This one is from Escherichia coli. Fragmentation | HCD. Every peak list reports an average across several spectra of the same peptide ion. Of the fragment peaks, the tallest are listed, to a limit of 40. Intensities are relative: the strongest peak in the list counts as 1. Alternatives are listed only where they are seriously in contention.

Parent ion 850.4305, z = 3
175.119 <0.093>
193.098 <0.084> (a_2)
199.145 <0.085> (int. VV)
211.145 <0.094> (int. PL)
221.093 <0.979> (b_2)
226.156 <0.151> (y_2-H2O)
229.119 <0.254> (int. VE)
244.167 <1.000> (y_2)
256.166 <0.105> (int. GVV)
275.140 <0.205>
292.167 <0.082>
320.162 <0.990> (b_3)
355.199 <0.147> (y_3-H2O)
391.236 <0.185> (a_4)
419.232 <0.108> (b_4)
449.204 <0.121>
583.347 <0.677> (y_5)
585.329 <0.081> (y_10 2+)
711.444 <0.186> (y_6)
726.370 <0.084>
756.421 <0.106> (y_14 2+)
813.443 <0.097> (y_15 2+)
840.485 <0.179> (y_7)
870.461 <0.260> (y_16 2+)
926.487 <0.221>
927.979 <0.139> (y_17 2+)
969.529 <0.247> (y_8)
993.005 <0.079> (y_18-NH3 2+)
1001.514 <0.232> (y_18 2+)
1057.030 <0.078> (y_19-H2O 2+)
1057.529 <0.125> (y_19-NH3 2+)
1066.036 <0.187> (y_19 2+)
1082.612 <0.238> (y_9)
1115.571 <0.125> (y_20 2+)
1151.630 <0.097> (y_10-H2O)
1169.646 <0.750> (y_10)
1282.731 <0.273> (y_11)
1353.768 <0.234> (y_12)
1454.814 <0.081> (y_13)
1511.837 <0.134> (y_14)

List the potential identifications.
#1 YGVVEFDNNGTAISLEEKPLEPK (99%)